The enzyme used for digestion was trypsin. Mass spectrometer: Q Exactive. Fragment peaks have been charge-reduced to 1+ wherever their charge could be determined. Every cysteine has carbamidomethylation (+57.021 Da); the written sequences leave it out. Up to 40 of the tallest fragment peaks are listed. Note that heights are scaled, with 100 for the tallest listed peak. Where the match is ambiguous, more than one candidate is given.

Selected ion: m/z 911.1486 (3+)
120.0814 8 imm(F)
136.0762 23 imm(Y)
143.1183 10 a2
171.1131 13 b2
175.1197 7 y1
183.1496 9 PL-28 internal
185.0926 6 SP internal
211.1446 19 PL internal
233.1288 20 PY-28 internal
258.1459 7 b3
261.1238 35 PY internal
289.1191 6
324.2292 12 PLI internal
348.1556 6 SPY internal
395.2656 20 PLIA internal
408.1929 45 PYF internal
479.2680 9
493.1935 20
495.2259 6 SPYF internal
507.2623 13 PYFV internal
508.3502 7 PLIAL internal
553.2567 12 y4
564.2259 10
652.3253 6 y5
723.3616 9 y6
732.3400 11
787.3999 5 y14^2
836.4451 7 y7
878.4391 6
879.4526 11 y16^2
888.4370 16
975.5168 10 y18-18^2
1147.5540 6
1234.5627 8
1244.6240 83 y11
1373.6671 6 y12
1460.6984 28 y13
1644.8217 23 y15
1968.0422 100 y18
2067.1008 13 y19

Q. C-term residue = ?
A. Arginine, i.e. R.

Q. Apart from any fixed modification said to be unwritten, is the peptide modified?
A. No modification to report.

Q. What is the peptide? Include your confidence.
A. GLSPYFVPLIALSEPSSHLAVACFR
Conf.: very strong

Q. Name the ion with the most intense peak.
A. The ion y18 accounts for m/z 1968.0422: the last 18 residues (PLIALSEPSSHLAVACFR), charge 1+.

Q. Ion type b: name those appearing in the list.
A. b2 and b3.